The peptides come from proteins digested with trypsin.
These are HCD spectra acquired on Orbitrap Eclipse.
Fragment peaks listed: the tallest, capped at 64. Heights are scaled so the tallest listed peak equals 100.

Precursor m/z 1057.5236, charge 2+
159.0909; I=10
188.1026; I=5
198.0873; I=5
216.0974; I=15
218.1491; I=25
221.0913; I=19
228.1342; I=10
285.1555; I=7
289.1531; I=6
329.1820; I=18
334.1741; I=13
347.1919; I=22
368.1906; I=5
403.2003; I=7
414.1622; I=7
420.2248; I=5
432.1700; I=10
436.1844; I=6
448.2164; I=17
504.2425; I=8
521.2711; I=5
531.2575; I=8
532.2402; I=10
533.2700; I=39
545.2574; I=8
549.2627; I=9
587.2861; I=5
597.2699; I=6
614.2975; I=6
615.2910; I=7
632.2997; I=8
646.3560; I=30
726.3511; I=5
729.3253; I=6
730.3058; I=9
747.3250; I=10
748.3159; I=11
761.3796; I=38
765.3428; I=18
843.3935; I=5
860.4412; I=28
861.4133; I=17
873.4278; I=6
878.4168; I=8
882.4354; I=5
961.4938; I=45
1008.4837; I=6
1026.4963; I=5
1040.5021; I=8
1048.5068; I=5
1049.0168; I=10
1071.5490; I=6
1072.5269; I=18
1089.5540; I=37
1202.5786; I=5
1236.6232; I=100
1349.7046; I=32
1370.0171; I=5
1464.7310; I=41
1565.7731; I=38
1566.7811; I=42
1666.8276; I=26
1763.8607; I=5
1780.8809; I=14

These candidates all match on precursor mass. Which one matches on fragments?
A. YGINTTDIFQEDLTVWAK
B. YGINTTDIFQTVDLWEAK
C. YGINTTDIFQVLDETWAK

Candidate B: YGINTTDIFQTVDLWEAK. Matched b and y ions per candidate: 15 for A, 20 for B and 15 for C.

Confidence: very strong
Peak identities: 159.09 (W immonium), 188.10 (internal-NT-CO), 198.09 (internal-NT-H2O), 216.10 (internal-NT), 218.15 (y2), 221.09 (b2), 228.13 (internal-IN), 285.16 (internal-GIN), 329.18 (y3-H2O), 334.17 (b3), 347.19 (y3), 420.22 (a4), 432.17 (internal-NTTD), 448.22 (b4), 504.24 (internal-DIFQ), 521.27 (a5), 531.26 (b5-H2O), 532.24 (b5-NH3), 533.27 (y4), 549.26 (b5), 632.30 (b6-H2O), 646.36 (y5), 747.33 (b7-H2O), 748.32 (b7-NH3), 761.38 (y6), 765.34 (b7), 860.44 (y7), 878.42 (b8), 882.44 (y15-NH3 2+), 961.49 (y8), 1048.51 (precursor-H2O 2+), 1049.02 (precursor-NH3 2+), 1071.55 (y9-H2O), 1072.53 (y9-NH3), 1089.55 (y9), 1236.62 (y10), 1349.70 (y11), 1464.73 (y12), 1565.77 (y13), 1566.78 (y13 isotope), 1666.83 (y14), 1763.86 (y15-NH3), 1780.88 (y15)